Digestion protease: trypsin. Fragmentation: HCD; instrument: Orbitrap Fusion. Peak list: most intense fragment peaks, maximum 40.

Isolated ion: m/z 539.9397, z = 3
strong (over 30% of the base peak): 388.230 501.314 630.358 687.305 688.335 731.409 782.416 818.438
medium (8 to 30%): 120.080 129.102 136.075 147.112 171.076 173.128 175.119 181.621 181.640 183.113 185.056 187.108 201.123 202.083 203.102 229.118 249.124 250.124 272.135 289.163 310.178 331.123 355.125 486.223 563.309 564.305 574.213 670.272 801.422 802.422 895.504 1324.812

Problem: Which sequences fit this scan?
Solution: SNEQDLLSTEIVNR
Posterior probability: 0.99

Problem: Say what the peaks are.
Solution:
* 173.128 = internal LS-CO
* 175.119 = y1
* 183.113 = internal LS-H2O
* 185.056 = b2-NH3
* 201.123 = internal LS
* 202.083 = b2
* 229.118 = internal DL
* 272.135 = y2-NH3
* 289.163 = y2
* 331.123 = b3
* 388.230 = y3
* 486.223 = internal EQDL
* 501.314 = y4
* 574.213 = b5
* 630.358 = y5
* 670.272 = b6-NH3
* 687.305 = b6
* 731.409 = y6
* 801.422 = y7-NH3
* 818.438 = y7

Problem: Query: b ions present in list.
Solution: b2, b3, b5 and b6.

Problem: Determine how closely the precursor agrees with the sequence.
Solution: We calculate m/z 539.9408, so the error is -2.0 ppm.

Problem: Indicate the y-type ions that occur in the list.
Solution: y1, y2, y3, y4, y5, y6 and y7.

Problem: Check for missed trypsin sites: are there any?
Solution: Zero missed sites.